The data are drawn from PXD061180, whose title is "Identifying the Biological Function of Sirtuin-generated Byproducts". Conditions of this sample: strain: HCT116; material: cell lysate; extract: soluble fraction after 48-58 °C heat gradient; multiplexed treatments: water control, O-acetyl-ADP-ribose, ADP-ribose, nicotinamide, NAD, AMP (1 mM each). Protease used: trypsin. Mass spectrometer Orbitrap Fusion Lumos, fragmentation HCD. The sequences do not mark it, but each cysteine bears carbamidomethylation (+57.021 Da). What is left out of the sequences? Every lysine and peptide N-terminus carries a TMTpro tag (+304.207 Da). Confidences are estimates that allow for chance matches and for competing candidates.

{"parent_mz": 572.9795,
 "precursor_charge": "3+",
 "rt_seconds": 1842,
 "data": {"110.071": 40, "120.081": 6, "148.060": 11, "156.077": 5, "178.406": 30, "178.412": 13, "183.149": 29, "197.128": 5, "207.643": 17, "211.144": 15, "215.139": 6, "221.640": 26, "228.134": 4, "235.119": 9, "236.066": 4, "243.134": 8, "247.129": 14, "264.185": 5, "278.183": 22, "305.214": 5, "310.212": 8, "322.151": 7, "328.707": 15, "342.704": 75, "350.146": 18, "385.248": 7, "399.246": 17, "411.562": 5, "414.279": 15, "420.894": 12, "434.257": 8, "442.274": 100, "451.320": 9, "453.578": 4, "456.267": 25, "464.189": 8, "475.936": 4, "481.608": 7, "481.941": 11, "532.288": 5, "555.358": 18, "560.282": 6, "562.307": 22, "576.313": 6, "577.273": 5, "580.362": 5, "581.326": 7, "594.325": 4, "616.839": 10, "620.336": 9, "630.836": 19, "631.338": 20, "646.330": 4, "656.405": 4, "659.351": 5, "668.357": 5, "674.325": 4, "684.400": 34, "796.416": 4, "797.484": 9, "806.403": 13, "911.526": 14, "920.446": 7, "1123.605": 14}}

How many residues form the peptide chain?
Residue count: 12.

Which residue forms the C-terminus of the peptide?
E, glutamate.

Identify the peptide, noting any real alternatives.
HLEINPDHPIVE [99%]

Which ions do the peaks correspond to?
- 442.274: b1
- 342.704: b3++
- 110.071: imm H
- 684.400: b3
- 183.149: int PI-CO
- 221.640: b1++
- 456.267: b5++
- 562.307: b7++
- 278.183: b2++
- 631.338: b8++ iso1
- 630.836: b8++
- 350.146: int PDH
- 555.358: b2
- 399.246: b4++
- 211.144: int PI
- 414.279: a1
- 1123.605: b7
- 911.526: b5
- 247.129: y2
- 806.403: y7
- 148.060: y1
- 797.484: b4
- 235.119: int HP
- 243.134: int LE
- 310.212: int PIV
- 464.189: int NPDH
- 920.446: y8
- 215.139: int LE-CO
- 560.282: int PDHPI
- 576.313: y5-H2O
- 659.351: int PDHPIV
- 305.214: cleaved tag
- 228.134: int IN
- 594.325: y5
- 656.405: a3

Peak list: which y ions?
y1, y2, y5, y7 and y8.

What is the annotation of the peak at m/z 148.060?
The ion y1 gives the peak at m/z 148.060; it corresponds to the last residue (E), charge 1+.

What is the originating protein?
Heat shock protein HSP 90-beta (HSP90AB1, P08238), residues 625 to 636.

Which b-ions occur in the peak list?
b1, b2, b3, b4, b5, b7 and b8.